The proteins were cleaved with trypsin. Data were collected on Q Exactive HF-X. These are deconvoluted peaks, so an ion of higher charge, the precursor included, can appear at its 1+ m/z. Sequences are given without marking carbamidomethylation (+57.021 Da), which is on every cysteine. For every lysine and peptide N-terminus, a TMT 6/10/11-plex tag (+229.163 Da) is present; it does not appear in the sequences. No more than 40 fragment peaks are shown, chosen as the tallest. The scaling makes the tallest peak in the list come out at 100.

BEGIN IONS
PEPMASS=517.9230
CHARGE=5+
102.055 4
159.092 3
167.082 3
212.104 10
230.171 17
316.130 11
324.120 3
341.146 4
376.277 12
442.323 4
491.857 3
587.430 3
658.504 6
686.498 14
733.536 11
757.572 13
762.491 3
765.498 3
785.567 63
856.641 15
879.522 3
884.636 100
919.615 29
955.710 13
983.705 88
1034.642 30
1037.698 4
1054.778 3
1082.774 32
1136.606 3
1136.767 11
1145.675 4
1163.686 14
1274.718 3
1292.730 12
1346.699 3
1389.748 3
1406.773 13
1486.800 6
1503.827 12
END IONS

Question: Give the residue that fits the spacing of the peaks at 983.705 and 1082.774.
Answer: The gap amounts to 99.069; the matching residue is valine (V) at residue mass 99.068.

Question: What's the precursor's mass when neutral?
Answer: 2584.579 Da, calculated as (m/z − 1.00728) × 5.

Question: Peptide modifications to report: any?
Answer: No, there is none to report.

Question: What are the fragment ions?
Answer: y(1) (376.28), y(2) (733.54), y(3) (919.62), y(4) (1034.64), y(5) (1163.69), y(6) (1292.73), y(7) (1406.77), y(8) (1503.83), b(1) (587.43), b(2) (686.50), b(3) (785.57), b(4) (884.64), b(5) (983.71), b(6) (1082.77), y(5)-H2O (1145.68), y(6)-H2O (1274.72), y(7)-NH3 (1389.75), y(8)-NH3 (1486.80), a(2) (658.50), a(3) (757.57), a(4) (856.64), a(5) (955.71), a(6) (1054.78), int PN (212.10), int PNE (341.15), Imm-E (102.06), Imm-W (159.09), tag ion (230.17)

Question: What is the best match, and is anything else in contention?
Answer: KVVVVVPNEEDWKK (high)

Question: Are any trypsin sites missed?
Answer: 2 in total, after K1 and K13.

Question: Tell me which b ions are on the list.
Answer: b1, b2, b3, b4, b5 and b6.

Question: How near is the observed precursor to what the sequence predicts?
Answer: By calculation the m/z is 517.9226, which means an error of +0.9 ppm.